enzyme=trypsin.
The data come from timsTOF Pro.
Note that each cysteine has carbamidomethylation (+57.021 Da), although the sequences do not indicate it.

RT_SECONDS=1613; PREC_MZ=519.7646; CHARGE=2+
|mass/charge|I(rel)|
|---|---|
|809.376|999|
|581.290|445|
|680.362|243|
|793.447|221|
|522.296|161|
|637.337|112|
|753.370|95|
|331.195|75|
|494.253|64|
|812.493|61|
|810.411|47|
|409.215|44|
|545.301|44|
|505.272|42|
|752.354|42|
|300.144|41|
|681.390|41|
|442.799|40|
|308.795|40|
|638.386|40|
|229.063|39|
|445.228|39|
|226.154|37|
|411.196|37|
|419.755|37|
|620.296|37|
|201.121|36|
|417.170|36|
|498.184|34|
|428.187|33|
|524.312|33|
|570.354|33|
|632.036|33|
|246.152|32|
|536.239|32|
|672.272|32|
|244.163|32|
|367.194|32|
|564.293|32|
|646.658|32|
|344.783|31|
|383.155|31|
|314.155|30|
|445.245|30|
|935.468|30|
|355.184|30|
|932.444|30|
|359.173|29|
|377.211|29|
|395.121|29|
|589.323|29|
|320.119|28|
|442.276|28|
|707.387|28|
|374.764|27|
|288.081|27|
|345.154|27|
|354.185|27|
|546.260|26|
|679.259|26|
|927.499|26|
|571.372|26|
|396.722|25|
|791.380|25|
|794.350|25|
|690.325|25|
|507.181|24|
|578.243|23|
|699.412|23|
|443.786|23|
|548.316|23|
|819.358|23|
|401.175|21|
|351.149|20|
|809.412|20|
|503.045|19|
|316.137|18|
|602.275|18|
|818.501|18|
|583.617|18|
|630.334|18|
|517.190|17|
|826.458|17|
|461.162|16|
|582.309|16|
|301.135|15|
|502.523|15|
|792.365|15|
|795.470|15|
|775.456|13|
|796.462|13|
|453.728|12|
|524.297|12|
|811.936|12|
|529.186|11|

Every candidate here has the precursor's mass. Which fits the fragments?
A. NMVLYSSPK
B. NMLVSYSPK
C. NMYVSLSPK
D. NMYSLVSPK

The answer is B.

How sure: very high
Peaks accounted for: 226.154: y2-H2O, 229.063: b2-NH3, 244.163: y2, 331.195: y3, 359.173: b3, 494.253: y4, 581.290: y5, 680.362: y6, 690.325: b6-H2O, 793.447: y7